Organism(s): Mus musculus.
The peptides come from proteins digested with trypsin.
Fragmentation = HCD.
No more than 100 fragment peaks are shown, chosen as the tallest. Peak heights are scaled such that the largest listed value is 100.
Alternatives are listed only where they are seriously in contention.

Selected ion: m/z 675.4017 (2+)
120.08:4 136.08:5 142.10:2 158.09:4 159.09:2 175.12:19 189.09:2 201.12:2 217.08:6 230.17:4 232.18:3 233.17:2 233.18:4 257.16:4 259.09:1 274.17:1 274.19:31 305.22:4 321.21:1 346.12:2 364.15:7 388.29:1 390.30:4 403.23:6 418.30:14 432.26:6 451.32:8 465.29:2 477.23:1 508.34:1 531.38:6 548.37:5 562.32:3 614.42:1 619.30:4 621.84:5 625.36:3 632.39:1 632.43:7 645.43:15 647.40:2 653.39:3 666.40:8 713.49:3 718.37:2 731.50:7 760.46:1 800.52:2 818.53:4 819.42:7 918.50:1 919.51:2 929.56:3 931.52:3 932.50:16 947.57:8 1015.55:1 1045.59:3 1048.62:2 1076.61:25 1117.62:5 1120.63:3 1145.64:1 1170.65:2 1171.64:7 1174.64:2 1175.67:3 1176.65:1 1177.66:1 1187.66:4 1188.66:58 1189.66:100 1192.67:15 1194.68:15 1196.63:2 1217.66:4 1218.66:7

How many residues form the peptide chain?
Its length is 9 residues.

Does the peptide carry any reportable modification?
Yes. Mods: a TMTpro tag on the N-terminus.

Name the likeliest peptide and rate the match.
(+304.21)-LLTVSEEVR (confidence 99%)

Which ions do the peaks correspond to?
158.09 y1-NH3 | 175.12 y1 | 257.16 y2-NH3 | 274.19 y2 | 305.22 cleaved tag | 346.12 int SEE | 390.30 a1 | 403.23 y3 | 418.30 b1 | 531.38 b2 | 614.42 b3-H2O | 619.30 y5 | 632.43 b3 | 666.40 precursor-H2O++ | 713.49 b4-H2O | 718.37 y6 | 731.50 b4 | 800.52 b5-H2O | 818.53 b5 | 819.42 y7 | 929.56 b6-H2O | 932.50 y8 | 947.57 b6 | 1048.62 a7 | 1076.61 b7

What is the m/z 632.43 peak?
The signal at m/z 632.43 is annotated b3: the first 3 residues (LLT), charge 1+.

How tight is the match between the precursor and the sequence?
Theoretical m/z = 675.4016, thus error = +0.1 ppm.